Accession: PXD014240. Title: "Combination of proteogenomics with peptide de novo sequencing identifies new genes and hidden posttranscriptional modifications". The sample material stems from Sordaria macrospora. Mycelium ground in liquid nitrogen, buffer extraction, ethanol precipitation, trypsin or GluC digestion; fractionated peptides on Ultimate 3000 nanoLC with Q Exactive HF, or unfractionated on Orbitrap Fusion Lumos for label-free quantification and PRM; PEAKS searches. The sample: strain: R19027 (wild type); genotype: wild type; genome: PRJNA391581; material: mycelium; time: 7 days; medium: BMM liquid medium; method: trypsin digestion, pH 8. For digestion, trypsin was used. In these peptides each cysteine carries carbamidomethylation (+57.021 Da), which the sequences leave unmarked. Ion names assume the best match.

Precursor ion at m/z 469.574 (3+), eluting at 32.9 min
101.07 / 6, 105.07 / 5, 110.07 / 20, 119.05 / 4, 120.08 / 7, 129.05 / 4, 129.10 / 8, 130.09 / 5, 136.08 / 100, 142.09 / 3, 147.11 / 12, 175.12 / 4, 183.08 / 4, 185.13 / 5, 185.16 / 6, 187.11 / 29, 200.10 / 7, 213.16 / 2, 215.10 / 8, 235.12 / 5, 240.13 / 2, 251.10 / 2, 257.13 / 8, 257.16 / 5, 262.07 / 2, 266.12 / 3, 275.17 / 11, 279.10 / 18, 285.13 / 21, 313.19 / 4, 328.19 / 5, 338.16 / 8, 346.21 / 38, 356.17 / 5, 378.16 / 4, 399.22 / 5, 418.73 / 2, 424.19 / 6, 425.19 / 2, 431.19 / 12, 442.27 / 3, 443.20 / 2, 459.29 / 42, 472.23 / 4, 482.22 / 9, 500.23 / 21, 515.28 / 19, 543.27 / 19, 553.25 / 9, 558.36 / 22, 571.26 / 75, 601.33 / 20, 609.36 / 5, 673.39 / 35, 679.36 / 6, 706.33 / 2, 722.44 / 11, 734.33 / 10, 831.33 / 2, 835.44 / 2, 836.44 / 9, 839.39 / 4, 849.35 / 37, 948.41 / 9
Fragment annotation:
101.07	imm Q
110.07	imm H
120.08	imm F
129.10	y1-H2O
130.09	y1-NH3
136.08	imm Y
147.11	y1
185.13	internal-IA
185.16	internal-VI-CO
187.11	internal-DV-CO
200.10	internal-AQ
213.16	internal-VI
215.10	internal-DV
251.10	internal-YD-CO
257.16	y2-H2O
275.17	y2
279.10	internal-YD
285.13	b2
313.19	internal-IAQ
328.19	internal-DVI
338.16	b3-H2O
346.21	y3
356.17	b3
378.16	internal-YDV
399.22	internal-DVIA
418.73	y7++
425.19	b4-H2O
443.20	b4
459.29	y4
472.23	a5
482.22	b5-H2O
500.23	b5
543.27	a6
553.25	b6-H2O
558.36	y5
571.26	b6
673.39	y6
706.33	a7
734.33	b7
831.33	b8-H2O
836.44	y7
849.35	b8
948.41	b9
Call: HFASGAYDVIAQK (firm)
Mods: none
Molecular formula: C64H95N17O19
Monoisotopic mass: 1405.6990 Da
Intensity explained: 83%
Bond coverage: 11 of 12
Taxon: Sordaria macrospora
Residues whose order the peaks leave open: H1-F2